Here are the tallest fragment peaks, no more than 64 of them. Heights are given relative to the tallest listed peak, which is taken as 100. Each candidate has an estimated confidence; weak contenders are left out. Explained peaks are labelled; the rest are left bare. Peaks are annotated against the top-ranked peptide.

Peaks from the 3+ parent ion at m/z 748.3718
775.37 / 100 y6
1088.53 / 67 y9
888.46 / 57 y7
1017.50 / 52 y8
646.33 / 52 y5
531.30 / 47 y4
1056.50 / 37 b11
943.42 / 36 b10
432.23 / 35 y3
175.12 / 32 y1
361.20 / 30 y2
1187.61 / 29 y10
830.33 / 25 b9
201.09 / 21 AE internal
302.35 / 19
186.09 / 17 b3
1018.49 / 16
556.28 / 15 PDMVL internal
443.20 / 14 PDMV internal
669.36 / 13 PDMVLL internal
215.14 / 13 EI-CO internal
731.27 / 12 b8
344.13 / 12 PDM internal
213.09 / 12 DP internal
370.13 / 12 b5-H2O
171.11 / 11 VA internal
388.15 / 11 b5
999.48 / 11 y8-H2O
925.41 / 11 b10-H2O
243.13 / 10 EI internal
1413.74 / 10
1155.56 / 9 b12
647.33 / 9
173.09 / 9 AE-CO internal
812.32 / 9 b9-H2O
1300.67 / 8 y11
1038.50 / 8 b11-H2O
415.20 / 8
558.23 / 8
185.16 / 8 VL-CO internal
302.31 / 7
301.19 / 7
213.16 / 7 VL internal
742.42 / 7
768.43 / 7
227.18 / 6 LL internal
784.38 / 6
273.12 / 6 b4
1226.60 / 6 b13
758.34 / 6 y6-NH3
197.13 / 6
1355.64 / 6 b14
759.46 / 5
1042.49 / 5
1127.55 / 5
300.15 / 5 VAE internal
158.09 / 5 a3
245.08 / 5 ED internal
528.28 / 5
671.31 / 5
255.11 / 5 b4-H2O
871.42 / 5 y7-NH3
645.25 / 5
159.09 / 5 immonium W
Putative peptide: GGASDPDMVLLVAEIEDVAWR
Reliability: 99%
Modifications: none; Calculated monoisotopic mass: 2242.0940 Da; Mass error: -0.2 ppm; Share of listed intensity explained: 87%; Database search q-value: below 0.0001; Stretches of unproven order: G1-A3, P6-M8

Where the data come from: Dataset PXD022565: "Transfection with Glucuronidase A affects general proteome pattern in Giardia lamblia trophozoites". Taxon: Giardia duodenalis assemblage B. Sample details: strain: WBC6; material: trophozoites; genotype: wild type (untransfected); medium: modified TYI-S-33. Enzymatic digestion was performed using trypsin. Tandem mass spectra were obtained on Q Exactive HF by means of HCD fragmentation.